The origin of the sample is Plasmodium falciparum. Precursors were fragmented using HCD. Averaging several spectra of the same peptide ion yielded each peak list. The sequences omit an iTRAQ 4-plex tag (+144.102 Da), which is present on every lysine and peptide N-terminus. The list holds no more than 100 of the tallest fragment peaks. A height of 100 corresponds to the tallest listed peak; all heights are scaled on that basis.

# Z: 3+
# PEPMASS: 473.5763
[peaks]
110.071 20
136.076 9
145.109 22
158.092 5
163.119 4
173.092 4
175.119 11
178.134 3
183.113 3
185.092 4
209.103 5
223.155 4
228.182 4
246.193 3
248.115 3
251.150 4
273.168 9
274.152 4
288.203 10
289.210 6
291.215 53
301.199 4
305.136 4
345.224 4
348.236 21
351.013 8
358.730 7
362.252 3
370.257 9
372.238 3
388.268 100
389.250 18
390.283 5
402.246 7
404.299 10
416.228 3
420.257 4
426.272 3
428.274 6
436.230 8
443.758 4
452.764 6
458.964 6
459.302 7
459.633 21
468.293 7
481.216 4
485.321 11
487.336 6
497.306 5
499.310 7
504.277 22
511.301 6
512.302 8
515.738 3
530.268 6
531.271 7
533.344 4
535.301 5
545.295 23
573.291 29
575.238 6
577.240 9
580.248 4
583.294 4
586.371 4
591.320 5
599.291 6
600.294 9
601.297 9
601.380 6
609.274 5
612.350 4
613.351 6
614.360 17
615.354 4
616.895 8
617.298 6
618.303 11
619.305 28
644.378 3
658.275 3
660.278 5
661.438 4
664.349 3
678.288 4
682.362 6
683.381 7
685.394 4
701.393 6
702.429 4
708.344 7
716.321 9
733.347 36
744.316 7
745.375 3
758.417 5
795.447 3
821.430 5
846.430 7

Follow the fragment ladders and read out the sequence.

From precursor m/z 473.5763 and charge 3+, the neutral mass comes to 1417.707 Da.

y series, C-terminal end first, starting from the mass of water plus a proton (19.018):
y1 175.119: +156.101 = R
y2 288.203: +113.084 = L/I
y3 389.250: +101.047 = T
y4 504.277: +115.027 = D
y5 619.305: +115.028 = D
y6 733.347: +114.042 = N
y7 846.430: +113.083 = L/I
From the last y ion up to MH+: 572.28 = an unassigned stretch

Here is the b series, read from the N-terminus and starting from a proton (1.007):
b1 273.168: +272.161 = Q with the terminal +144.10
b2 436.230: +163.062 = Y
b3 573.291: +137.061 = H

So the match is QYHINDDTLR, and its mass works out to 1417.707 Da. Telling L from I takes more than these masses.

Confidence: almost certain
Fragment ions: 175.119 = y1, 288.203 = y2, 389.250 = y3, 504.277 = y4, 619.305 = y5, 733.347 = y6, 846.430 = y7, 273.168 = b1, 436.230 = b2, 573.291 = b3, 515.738 = b7^2, 158.092 = y1-NH3, 601.297 = y5-H2O, 716.321 = y6-NH3, 545.295 = a3, 110.071 = immonium H, 136.076 = immonium Y, 145.109 = whole tag